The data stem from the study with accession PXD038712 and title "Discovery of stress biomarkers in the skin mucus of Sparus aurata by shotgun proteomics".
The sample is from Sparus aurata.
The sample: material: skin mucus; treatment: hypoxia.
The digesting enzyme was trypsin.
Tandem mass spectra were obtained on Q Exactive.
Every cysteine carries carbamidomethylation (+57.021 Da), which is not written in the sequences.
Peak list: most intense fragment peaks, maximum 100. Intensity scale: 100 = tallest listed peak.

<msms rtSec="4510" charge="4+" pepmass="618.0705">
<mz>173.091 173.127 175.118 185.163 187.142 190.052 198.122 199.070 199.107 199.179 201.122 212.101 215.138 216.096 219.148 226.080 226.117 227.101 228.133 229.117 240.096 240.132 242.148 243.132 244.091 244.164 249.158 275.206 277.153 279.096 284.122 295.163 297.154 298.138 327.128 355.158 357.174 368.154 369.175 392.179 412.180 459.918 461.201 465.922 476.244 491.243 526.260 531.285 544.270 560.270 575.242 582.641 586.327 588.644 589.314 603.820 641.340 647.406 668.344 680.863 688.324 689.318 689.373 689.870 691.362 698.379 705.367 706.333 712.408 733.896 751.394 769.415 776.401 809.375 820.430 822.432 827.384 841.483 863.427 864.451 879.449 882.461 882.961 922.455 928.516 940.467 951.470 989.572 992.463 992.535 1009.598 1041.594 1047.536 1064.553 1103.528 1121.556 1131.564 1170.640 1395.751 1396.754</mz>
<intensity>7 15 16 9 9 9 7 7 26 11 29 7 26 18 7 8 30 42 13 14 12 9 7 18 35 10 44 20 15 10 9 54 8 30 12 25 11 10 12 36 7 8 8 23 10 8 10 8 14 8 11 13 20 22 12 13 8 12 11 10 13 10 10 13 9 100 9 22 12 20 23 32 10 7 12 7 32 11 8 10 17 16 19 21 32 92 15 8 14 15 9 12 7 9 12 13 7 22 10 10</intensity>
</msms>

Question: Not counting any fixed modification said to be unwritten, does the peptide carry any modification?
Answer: No, none.

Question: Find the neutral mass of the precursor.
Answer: With 1.00728 as the proton mass, (m/z − 1.00728) × 4 = 2468.253 Da.

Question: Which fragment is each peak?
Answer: 240.132 [internal-AAP] | 249.158 [a2] | 275.206 [y2] | 277.153 [b2] | 297.154 [internal-APQ] | 298.138 [internal-PEA] | 355.158 [internal-PQE] | 369.175 [internal-PEAA] | 392.179 [b3] | 412.180 [internal-NPEA] | 465.922 [y13^3] | 588.644 [y17^3] | 641.340 [y12-NH3^2] | 647.406 [y6] | 688.324 [b6-H2O] | 689.373 [y13-H2O^2] | 689.870 [y13-NH3^2] | 698.379 [y13^2] | 706.333 [b6] | 733.896 [y14^2] | 769.415 [y15^2] | 841.483 [y8] | 882.461 [y17^2] | 882.961 [y17^2 isotope] | 928.516 [y9] | 1041.594 [y10] | 1170.640 [y11] | 1395.751 [y13] | 1396.754 [y13 isotope]

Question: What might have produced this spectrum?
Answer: IYDLSNPEAAPQEISGHTSAIKK
Confidence in the match: confident

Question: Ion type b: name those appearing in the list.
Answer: b2, b3 and b6.